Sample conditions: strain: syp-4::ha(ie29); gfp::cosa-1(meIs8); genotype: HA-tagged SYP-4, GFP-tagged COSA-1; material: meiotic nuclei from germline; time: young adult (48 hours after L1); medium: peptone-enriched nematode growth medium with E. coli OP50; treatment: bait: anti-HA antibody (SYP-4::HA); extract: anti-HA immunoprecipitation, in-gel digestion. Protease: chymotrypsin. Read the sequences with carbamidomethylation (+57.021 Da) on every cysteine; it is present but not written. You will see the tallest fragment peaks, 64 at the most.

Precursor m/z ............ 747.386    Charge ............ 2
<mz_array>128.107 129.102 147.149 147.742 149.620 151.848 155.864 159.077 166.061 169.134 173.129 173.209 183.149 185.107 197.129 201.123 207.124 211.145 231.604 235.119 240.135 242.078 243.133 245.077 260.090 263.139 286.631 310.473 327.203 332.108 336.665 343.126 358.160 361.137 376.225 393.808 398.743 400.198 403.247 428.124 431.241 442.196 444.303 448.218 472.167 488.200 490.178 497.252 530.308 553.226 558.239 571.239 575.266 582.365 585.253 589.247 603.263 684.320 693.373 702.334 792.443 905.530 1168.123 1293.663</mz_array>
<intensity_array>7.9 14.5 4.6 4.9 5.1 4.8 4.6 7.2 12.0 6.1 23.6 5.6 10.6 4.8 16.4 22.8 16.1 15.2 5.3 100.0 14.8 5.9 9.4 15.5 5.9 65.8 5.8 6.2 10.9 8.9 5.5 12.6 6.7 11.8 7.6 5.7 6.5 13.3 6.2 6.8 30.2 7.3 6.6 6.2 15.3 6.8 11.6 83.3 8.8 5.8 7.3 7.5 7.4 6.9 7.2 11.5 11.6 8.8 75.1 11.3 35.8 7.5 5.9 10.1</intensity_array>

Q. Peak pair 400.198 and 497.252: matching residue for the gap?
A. Peak-to-peak difference 97.054; matches proline (P), residue mass 97.053.

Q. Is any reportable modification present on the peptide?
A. No, none to report.

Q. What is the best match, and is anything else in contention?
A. VTGSDEIVPVPHPF 99%

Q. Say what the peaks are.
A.
- internal TG, 159.077
- internal VP-CO, 169.134
- a2, 173.129
- internal VP, 197.129
- b2, 201.123
- internal PH-CO, 207.124
- internal PH, 235.119
- b3-H2O, 240.135
- internal GSD-H2O, 242.078
- internal EI, 243.133
- internal DE, 245.077
- internal GSD, 260.090
- y2, 263.139
- internal SDE, 332.108
- internal DEI, 358.160
- internal TGSD, 361.137
- y3, 400.198
- internal PVPH, 431.241
- b5-H2O, 442.196
- y4, 497.252
- b6-H2O, 571.239
- b6, 589.247
- b7-H2O, 684.320
- y6, 693.373
- b7, 702.334
- y7, 792.443
- y8, 905.530
- y12, 1293.663

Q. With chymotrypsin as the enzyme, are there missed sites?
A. Zero.

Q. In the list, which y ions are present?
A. y2, y3, y4, y6, y7, y8 and y12.